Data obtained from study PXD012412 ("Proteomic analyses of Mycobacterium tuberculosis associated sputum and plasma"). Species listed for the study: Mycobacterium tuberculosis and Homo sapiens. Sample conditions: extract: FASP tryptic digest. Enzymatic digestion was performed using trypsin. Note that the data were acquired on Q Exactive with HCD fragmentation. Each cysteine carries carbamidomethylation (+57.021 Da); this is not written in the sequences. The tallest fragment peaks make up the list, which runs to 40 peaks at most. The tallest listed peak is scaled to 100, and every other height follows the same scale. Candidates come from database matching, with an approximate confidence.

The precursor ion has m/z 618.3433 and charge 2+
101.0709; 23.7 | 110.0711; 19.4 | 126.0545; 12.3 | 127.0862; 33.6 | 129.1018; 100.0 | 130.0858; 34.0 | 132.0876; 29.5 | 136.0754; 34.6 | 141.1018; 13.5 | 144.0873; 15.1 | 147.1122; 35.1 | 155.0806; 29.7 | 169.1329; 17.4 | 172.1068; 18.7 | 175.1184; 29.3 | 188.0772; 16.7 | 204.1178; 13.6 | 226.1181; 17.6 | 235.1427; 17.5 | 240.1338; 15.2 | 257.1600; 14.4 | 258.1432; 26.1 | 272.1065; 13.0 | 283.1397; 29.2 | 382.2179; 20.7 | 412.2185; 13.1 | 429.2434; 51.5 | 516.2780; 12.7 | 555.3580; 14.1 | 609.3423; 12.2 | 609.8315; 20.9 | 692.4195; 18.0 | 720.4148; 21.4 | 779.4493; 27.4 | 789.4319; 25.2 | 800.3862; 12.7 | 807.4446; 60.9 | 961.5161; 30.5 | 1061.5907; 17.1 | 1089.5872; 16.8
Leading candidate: APGRPQLSPGQK
Estimated confidence: firm, 99%
Modified residues: none; Molecular formula: C53H90N18O16; Calculated monoisotopic mass: 1234.6782 Da; Precursor error: -5.0 ppm; Matched intensity: 70%; Bonds covered: 6 of 11; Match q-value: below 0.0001; Protein match: Neutrophil cytosol factor 2 (NCF2, P19878); Residues: 325-336; Species: Homo sapiens; Neutral mass: 1234.672 Da; Residues the ladder does not order: A1-G3, P5-L7, P9-G10
Peaks accounted for: {"y1-H2O": 129.1018, "b8": 807.4446, "y4": 429.2434, "y1": 147.1122, "y1-NH3": 130.0858, "internal PG-CO": 127.0862, "b10": 961.5161, "internal PG": 155.0806, "internal PGQ": 283.1397, "a8": 779.4493, "y2-NH3": 258.1432, "b8-H2O": 789.4319, "imm. Q": 101.0709, "b7": 720.4148, "precursor-NH3++": 609.8315, "b4": 382.2179, "a7": 692.4195, "b3": 226.1181, "b11": 1089.5872, "y2-H2O": 257.1600, "a2": 141.1018, "y4-NH3": 412.2185, "y5": 516.2780, "precursor-H2O++": 609.3423}